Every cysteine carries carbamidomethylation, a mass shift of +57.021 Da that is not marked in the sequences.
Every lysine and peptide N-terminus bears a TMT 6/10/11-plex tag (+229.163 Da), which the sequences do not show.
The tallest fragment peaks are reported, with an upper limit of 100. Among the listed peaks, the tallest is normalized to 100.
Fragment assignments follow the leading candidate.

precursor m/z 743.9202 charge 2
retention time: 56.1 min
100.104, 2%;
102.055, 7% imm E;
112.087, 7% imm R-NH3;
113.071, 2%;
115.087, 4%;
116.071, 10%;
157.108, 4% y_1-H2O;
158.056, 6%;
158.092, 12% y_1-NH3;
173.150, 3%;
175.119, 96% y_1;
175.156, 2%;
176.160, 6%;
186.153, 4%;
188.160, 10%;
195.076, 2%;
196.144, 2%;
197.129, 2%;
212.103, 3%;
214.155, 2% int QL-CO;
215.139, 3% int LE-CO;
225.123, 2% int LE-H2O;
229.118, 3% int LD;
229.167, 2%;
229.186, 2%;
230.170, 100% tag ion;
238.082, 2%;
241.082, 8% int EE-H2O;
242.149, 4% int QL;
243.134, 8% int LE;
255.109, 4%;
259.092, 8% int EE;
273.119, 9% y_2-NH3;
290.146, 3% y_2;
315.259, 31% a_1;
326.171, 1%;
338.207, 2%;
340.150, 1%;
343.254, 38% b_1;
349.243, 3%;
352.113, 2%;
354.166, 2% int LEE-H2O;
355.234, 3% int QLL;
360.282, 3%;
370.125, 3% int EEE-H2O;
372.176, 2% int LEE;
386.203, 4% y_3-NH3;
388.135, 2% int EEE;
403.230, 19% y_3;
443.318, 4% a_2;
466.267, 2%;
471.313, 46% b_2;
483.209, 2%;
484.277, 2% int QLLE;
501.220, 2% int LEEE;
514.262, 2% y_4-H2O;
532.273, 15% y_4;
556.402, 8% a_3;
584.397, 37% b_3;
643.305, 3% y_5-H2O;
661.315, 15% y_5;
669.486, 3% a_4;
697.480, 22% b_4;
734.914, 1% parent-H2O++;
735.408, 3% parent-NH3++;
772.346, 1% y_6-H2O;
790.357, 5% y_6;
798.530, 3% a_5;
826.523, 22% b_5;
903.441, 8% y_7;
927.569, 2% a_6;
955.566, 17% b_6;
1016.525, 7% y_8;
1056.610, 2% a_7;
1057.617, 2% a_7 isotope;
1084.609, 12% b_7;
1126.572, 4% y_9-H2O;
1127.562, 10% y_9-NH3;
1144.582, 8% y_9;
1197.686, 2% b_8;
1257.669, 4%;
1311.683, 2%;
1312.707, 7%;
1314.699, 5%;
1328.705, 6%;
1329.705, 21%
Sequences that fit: {"IQLLEEELDR": 0.99}
Mods: only the fixed ones
Theoretical neutral mass: 1485.8242 Da
Precursor mass error: +1.1 ppm
Cleavages seen: 9 of 9
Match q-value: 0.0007
Protein match: Tropomyosin alpha-4 chain (Tpm4, Q6IRU2)
Species: Mus musculus

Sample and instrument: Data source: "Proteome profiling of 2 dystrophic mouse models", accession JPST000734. Sample from Mus musculus. Conditions of this sample: strain: C57BL/6 background; material: tibialis anterior muscle; health: mixed: healthy and Duchenne muscular dystrophy models; time: 16 weeks of age; multiplexed genotypes: wild type, mdx, mdx52 (3 mice each); fraction: IEF fraction 21. The proteins underwent trypsin digestion. For these measurements the instrument was Q Exactive and fragmentation was done by HCD.